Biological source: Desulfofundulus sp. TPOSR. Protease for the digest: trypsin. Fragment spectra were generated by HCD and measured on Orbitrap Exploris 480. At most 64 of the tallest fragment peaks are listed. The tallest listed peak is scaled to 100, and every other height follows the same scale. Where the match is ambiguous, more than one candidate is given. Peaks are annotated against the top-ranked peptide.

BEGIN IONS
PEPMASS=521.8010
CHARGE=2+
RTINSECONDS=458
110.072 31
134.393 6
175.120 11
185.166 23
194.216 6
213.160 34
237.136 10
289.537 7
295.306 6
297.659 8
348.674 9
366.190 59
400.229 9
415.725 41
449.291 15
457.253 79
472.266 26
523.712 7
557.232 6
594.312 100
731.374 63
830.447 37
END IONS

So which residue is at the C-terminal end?
Arginine (R)

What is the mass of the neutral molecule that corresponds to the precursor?
In daltons, 1041.587, from (m/z − 1.00728) × 2.

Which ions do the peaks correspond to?
110.07: imm H
175.12: y1
185.17: a2
213.16: b2
237.14: VH internal
297.66: y5++
366.19: y6++
400.23: y3
415.73: y7++
449.29: b4
457.25: y4
472.27: y8++
594.31: y5
731.37: y6
830.45: y7

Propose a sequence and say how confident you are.
- VLVHHGPQR	high

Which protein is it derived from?
Superfamily II DNA or RNA helicase, SNF2 family (SAMN02745219_02392, A0A1M6IPZ6, Desulfofundulus thermosubterraneus), residues 651 to 659.

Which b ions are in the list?
b2 and b4.

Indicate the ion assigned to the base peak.
The ion at m/z 594.312 is y5, corresponding to the last 5 residues (HGPQR), charge 1+.

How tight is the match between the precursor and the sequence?
The m/z calculates to 521.7989, so the error is +4.1 ppm.